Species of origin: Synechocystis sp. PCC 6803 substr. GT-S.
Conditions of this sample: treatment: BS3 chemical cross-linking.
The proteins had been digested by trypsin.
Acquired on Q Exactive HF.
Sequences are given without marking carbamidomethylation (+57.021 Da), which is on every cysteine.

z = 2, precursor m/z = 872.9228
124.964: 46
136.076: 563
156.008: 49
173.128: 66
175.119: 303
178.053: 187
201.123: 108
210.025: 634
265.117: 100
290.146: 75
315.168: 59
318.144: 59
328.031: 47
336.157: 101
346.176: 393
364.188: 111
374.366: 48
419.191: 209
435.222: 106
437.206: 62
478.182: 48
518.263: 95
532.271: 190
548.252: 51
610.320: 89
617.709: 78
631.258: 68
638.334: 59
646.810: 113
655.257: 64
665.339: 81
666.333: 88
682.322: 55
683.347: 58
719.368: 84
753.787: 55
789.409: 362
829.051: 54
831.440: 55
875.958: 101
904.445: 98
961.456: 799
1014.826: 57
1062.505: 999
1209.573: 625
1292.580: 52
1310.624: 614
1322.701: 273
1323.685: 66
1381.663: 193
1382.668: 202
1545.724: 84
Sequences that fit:
1) VTYATFTGDASVLEDR	99%
Modified residues: none | Chemical formula: C76H117N19O28 | Precursor mass error: -0.3 ppm | Bond coverage: 12 of 15 | Protein: C-phycocyanin beta subunit (cpcB, Q54714) | Cleavage: one end was not made by the enzyme | Order not shown by the fragments: V1-T2, A10-V12
Identified fragments: 1062.505: y10 | 961.456: y9 | 1209.573: y11 | 1310.624: y12 | 136.076: imm(Y) | 346.176: b3-H2O | 789.409: y7 | 175.119: y1 | 419.191: y3 | 1382.668: y13 13C | 1381.663: y13 | 532.271: y4 | 646.810: y12-H2O++ | 364.188: b3 | 201.123: b2 | 435.222: b4 | 336.157: int TYA | 265.117: int TY | 904.445: y8 | 518.263: b5-H2O | 290.146: y2 | 173.128: a2 | 437.206: int TYAT | 318.144: int TYA-H2O | 683.347: b6 | 682.322: y13-H2O++